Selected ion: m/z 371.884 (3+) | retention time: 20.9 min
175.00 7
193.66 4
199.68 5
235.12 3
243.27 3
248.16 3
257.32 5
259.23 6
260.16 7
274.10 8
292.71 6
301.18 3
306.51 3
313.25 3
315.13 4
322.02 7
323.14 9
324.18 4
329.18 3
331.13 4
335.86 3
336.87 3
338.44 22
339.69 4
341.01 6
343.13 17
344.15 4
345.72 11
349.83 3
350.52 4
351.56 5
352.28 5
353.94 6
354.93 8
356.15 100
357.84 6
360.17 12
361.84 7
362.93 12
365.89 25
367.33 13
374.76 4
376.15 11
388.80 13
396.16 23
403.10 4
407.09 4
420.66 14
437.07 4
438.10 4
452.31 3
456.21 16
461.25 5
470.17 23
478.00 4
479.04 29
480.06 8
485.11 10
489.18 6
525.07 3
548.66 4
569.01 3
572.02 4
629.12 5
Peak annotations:
175.00  y1
356.15  y6-NH3++ or y6-H2O++
365.89  precursor-H2O+++
388.80  b5++
470.17  b6++
485.11  y3
Potential peptides:
1. [+229.1629]-RVGSFYR, fairly high
Mods: a TMT 6/10/11-plex tag on the N-terminus | Formula: C48[13C]4H81N14[15N]O12 | Intensity explained: 31% | Cleavages seen: 3 of 6 | Protein match: Cyclin-dependent kinase-like 5 (Cdkl5, Q3UTQ8) | Position in protein: 711-717 | Order not fixed by the main ion series: R1-S4

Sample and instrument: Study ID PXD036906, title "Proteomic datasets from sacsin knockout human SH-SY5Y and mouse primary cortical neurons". Source species: Mus musculus. Cleavage enzyme: trypsin. Peptides were fragmented with CID. Expect fragment mass errors of up to 0.5 m/z.